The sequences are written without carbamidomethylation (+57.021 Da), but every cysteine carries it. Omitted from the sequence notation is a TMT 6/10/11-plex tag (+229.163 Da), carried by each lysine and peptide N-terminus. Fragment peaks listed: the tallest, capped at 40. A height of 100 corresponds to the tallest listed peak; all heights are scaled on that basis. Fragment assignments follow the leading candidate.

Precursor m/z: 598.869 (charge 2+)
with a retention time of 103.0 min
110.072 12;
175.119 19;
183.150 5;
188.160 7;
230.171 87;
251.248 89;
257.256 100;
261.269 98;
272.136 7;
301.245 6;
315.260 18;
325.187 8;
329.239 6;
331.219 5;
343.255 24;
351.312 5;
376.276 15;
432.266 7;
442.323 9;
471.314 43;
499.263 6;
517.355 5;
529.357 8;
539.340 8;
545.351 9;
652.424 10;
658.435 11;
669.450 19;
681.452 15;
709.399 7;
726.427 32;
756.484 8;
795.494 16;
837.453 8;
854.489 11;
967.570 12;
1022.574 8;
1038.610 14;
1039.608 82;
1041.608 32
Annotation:
175.119	y1 +R
726.427	y6
854.489	y7 +Q
343.255	b1 +L
471.314	b2 +Q
681.452	b4 +PI
795.494	b5 +N
272.136	y2-NH3
499.263	y4-NH3
709.399	y6-NH3
837.453	y7-NH3
315.260	a1
325.187	internal PIN
230.171	intact tag
Putative peptide: LQPINLNR
Estimated confidence: high
PTMs: only the fixed ones | Calculated monoisotopic mass: 1195.7240 Da | Backbone bonds with an ion: 5 of 7 | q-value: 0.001 | Protein match: Cilia- and flagella-associated protein 69 ARM repeats domain-containing protein (MGAL_10B042401, A0A8B6CFP4) | Precursor neutral mass: 1195.723 Da | Order not fixed by the main ion series: P3-I4, L6-N7

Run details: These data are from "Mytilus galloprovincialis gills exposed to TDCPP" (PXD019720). The biological source of the sample is Mytilus galloprovincialis. The protease here was trypsin. Acquisition instrument: LTQ Orbitrap Elite.